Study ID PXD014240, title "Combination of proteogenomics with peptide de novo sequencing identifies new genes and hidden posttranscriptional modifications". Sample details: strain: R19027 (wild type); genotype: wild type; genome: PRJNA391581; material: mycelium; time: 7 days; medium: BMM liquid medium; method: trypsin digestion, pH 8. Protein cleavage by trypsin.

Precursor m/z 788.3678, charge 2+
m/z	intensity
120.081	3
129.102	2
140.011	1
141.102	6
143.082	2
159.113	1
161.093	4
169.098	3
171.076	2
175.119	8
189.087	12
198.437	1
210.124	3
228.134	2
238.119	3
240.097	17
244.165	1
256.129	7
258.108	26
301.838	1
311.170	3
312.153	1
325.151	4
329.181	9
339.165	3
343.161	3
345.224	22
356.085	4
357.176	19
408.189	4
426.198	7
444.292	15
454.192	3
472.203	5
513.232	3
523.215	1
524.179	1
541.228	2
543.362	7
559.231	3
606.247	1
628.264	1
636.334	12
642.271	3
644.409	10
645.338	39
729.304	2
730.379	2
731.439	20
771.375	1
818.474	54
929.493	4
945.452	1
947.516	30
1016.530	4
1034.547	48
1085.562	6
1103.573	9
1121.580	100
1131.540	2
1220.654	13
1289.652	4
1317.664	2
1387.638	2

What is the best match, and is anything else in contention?
TSS[Phospho]VSSESSTVVGLR
Reliability: 99%

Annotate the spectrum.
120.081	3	?
129.102	2	?
140.011	1	?
141.102	6	?
143.082	2	?
159.113	1	?
161.093	4	a2
169.098	3	?
171.076	2	b2-18
175.119	8	y1
189.087	12	b2
198.437	1	?
210.124	3	?
228.134	2	?
238.119	3	?
240.097	17	?
244.165	1	?
256.129	7	?
258.108	26	b3-98
301.838	1	?
311.170	3	?
312.153	1	?
325.151	4	?
329.181	9	?
339.165	3	?
343.161	3	?
345.224	22	y3
356.085	4	b3
357.176	19	b4-98
408.189	4	?
426.198	7	?
444.292	15	y4
454.192	3	?
472.203	5	?
513.232	3	?
523.215	1	?
524.179	1	b5-18
541.228	2	?
543.362	7	y5
559.231	3	?
606.247	1	?
628.264	1	?
636.334	12	?
642.271	3	?
644.409	10	y6
645.338	39	y13-98(2+)
729.304	2	?
730.379	2	?
731.439	20	y7
771.375	1	?
818.474	54	y8
929.493	4	?
945.452	1	?
947.516	30	y9
1016.530	4	y10-18
1034.547	48	y10
1085.562	6	?
1103.573	9	y11-18
1121.580	100	y11
1131.540	2	?
1220.654	13	y12
1289.652	4	?
1317.664	2	?
1387.638	2	y13

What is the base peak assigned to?
It is y11 at m/z 1121.580: the last 11 residues (SSESSTVVGLR), charge 1+.

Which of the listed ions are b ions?
b2 and b3.